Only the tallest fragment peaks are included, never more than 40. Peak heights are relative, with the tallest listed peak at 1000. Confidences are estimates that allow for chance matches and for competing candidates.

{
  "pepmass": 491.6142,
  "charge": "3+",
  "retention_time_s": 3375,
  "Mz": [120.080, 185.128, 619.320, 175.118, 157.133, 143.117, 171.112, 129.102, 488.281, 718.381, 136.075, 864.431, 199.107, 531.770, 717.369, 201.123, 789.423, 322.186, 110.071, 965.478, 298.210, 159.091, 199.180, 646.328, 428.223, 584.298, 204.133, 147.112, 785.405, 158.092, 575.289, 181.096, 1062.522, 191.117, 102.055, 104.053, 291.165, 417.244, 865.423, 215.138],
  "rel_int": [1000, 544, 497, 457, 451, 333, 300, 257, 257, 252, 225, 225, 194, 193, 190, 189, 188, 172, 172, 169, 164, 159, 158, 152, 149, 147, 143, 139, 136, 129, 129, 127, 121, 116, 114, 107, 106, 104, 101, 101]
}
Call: IAILPTFAAFHSGK (confidence 0.99)
Modifications: none; Molecular formula: C71H109N17O17; Explained intensity: 56%; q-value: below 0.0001; Stretches of unproven order: I1-A2
Peak assignments: 110.071 [imm(H)], 120.080 [imm(F)], 129.102 [y1-H2O], 147.112 [y1], 157.133 [a2], 171.112 [int. PT-CO], 181.096 [int. PT-H2O], 185.128 [b2], 199.107 [int. PT], 204.133 [y2], 291.165 [y3], 298.210 [b3], 428.223 [y4], 531.770 [y10++], 575.289 [y5], 646.328 [y6], 717.369 [y7], 864.431 [y8], 965.478 [y9], 1062.522 [y10]

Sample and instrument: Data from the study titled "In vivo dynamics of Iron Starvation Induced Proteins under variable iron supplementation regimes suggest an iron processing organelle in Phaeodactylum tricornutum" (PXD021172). Source organism: Phaeodactylum tricornutum. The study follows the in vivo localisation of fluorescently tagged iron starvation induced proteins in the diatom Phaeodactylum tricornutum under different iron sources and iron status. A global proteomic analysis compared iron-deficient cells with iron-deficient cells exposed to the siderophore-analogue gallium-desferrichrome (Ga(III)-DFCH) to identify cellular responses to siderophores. The sample: material: cells. The proteins underwent trypsin digestion. Instrument of acquisition: Q Exactive Plus.